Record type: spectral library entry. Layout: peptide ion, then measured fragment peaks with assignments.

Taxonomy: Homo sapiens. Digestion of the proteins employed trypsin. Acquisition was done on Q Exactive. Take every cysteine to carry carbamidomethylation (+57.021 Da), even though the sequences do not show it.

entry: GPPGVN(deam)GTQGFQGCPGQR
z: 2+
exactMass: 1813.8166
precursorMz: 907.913
1660.757	100% "y(16)"
1292.583	44% "y(12)"
1407.610	42% "y(13)"
1006.453	18% "y(9)"
1563.702	17% "y(15)"
885.910	15%
898.902	15% "precursor-H2O^2"
1134.515	11% "y(10)"
879.406	9% "y(17)^2"
750.858	7%
1235.566	7% "y(11)"
674.304	6% "y(6)"
664.837	5%
457.253	5% "y(4)"
830.878	5% "y(16)^2"
802.362	4% "y(7)"
949.429	4% "y(8)"
864.371	4%
1044.504	3%
408.225	2% "b(5)"
380.230	2% "a(5)"
523.248	2% "b(6)"
127.087	1% "a(2)"
663.318	1% "b(8)-H2O"
155.082	1% "b(2)"
309.156	1% "b(4)"
$$$$
Confidence: 99%

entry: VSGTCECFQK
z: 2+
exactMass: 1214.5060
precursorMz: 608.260
1116.443	100% "y(9)"
1029.412	85% "y(8)"
871.344	58% "y(6)"
763.388	55%
711.311	28% "y(5)"
582.272	22% "y(4)"
1036.501	16%
876.469	15%
972.392	11% "y(7)"
550.294	7%
664.353	7%
777.438	6%
523.172	6%
422.239	5% "y(3)"
436.174	5% "y(6)^2"
549.719	4% "y(9)-H2O^2"
506.203	4% "y(8)-H2O^2"
450.112	4% "CEC internal"
693.315	4%
409.163	4%
537.286	4%
159.113	3% "a(2)"
599.299	3%
456.173	3%
258.145	2% "y(2)-NH3"
226.119	2% "b(3)-H2O"
187.108	2% "b(2)"
586.307	2%
147.113	2% "y(1)"
341.103	2%
298.098	2%
129.103	2% "y(1)-H2O"
346.149	1%
175.119	1%
363.187	1%
498.543	1%
517.174	1%
422.537	1%
307.143	1%
290.080	1% "CE internal"
$$$$
Confidence: 99%

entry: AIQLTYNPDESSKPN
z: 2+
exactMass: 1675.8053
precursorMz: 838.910
873.396	100% "y(8)"
644.288	83% "y(6)-NH3"
1251.548	82% "y(11)"
1150.503	51% "y(10)"
987.438	47% "y(9)"
1364.628	31% "y(12)"
313.187	30% "b(3)"
856.369	17% "y(8)-NH3"
230.114	13% "y(2)"
661.322	11% "y(6)"
342.130	11% "PDE internal"
758.329	10% "y(7)-H2O"
626.282	10% "y(11)^2"
516.193	9% "PDESS internal"
532.277	9% "y(5)"
498.187	8%
509.309	8% "b(5)-H2O"
325.187	8% "QLT-H2O internal"
612.227	7%
242.150	6% "IQ internal"
185.128	6% "b(2)"
157.134	6% "a(2)"
426.273	6% "b(4)"
358.211	5% "y(3)"
429.164	5% "PDES internal"
608.272	5%
445.242	3% "y(4)"
396.223	3%
210.026	2%
456.172	2% "NPDE internal"
278.115	2% "YN internal"
343.197	2% "QLT internal"
437.203	2% "y(8)^2"
213.087	2% "y(2)-NH3"
129.102	2%
178.053	2%
214.155	2% "IQ-CO internal"
299.174	1%
136.076	1% "immonium Y"
318.145	1%
$$$$
Confidence: 99%